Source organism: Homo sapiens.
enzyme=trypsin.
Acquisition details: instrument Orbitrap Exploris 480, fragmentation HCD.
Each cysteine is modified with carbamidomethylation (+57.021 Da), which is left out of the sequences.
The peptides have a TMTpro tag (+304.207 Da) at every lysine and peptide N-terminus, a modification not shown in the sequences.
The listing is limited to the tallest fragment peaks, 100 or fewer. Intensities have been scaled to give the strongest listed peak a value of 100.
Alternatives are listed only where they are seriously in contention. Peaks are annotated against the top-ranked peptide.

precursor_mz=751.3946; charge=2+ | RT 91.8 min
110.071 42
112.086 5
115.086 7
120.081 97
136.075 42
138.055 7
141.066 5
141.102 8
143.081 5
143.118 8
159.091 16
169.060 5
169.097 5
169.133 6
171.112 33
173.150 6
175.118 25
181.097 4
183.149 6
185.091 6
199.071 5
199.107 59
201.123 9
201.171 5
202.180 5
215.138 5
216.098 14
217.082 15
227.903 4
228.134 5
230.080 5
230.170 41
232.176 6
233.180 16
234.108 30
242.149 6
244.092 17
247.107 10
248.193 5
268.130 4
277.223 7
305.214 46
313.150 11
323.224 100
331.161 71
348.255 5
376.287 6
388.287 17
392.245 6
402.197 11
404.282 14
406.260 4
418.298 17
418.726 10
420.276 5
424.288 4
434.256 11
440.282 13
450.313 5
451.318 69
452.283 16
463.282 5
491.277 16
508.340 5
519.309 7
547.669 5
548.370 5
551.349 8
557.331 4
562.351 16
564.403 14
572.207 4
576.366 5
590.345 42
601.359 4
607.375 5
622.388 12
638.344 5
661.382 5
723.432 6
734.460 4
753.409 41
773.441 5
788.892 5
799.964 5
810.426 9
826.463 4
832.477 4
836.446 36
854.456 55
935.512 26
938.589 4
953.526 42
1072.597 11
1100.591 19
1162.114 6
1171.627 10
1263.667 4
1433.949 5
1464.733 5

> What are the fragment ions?
120.081 imm(F)
136.075 imm(Y)
141.102 int. AP-CO
169.097 int. AP
171.112 int. PT-CO
181.097 int. PT-H2O
199.107 int. PT
201.123 int. TV
216.098 y2-H2O
217.082 y2-NH3
234.108 y2
305.214 tag ion
313.150 y3-H2O
331.161 y3
402.197 y4
406.260 a1
434.256 b1
463.282 a2
491.277 b2
562.351 a3
590.345 b3
753.409 b4
826.463 a5
836.446 b5-H2O
854.456 b5
935.512 b6-H2O
953.526 b6
1072.597 a7
1100.591 b7
1171.627 b8

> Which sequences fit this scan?
EGVYTVFAPTN
Chance of being right: 99%